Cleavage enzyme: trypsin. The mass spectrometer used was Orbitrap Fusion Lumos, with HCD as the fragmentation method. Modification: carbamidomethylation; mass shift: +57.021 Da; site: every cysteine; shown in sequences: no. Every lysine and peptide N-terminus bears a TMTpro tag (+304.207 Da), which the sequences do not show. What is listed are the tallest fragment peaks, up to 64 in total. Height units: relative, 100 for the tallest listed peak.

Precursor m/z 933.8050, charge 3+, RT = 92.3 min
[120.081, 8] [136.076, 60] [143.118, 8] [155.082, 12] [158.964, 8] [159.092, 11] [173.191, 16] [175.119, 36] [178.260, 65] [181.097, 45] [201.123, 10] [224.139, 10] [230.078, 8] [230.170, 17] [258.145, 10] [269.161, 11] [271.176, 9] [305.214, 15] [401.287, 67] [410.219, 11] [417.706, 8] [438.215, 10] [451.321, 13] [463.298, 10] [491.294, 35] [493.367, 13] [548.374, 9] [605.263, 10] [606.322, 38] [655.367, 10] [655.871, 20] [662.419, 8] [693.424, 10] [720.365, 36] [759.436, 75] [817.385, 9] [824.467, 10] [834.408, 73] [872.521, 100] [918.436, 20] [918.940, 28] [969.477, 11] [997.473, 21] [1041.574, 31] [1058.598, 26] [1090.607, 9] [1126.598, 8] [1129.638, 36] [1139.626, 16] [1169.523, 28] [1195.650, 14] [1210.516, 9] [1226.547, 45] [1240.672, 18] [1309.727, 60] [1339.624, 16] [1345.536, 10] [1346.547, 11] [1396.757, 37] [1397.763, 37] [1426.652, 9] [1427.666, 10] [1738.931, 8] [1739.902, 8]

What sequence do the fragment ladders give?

For the precursor at m/z 933.8050 in charge state 3+, the neutral mass is 2798.393 Da.

Reading from the C-terminal end, the y series starts at water plus a proton (19.018):
y1 175.119: +156.101 = R
y3 401.287: +226.168 = a gap consistent with L/I + L/I
y(n) 759.436: +358.149 = a gap, left open
y(n) 872.521: +113.085 = L/I
y(n) 1058.598: +186.077 = W
y(n) 1129.638: +71.040 = A
Interval from the last y ion to the full peptide (MH+): 1669.76 = a gap, left open

Starting from a proton (1.007), the b series reads from the N-terminus:
b1 491.294: +490.287 = W with the terminal +304.21
b2 606.322: +115.028 = D
b3 720.365: +114.043 = N
b4 834.408: +114.043 = N
b5 997.473: +163.065 = Y
b7 1169.523: +172.050 = possibly D + G
b8 1226.547: +57.024 = G
b9 1339.624: +113.077 = L/I
b10 1426.652: +87.028 = S

b 1426.652 plus y 1129.638 differs from the neutral mass plus two protons by 244.12 = possibly F + P, or L/I + M

The steps fix WDNNY[172.050 Da]GLS[244.12 Da]AWL[358.149 Da][226.168 Da]R, where a mass stands for residues that they leave open. Leu and Ile weigh the same, so both are written L.

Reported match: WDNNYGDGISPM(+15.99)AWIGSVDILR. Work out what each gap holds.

Gap 172.050 -> GD (172.048)
Gap 244.12 -> PM(+15.99) (244.088)
Gap 358.149 -> GSVD (358.149)
Gap 226.168 -> IL (226.168)
Total: 2798.366 Da calculated, 2798.393 Da from the precursor.

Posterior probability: 90%
Peak identities: 136.076 imm Y, 159.092 imm W, 175.119 y1, 201.123 internal IS, 230.078 internal DN, 258.145 internal GIS, 271.176 y2-NH3, 305.214 whole tag, 401.287 y3, 463.298 a1, 491.294 b1, 606.322 b2, 720.365 b3, 759.436 y7, 817.385 b4-NH3, 834.408 b4, 872.521 y8, 969.477 a5, 997.473 b5, 1041.574 y9-NH3, 1058.598 y9, 1129.638 y10, 1169.523 b7, 1226.547 b8, 1309.727 y12-CH4SO, 1339.624 b9, 1396.757 y13-CH4SO, 1397.763 y13-CH4SO M+1, 1426.652 b10, 1427.666 b10 M+1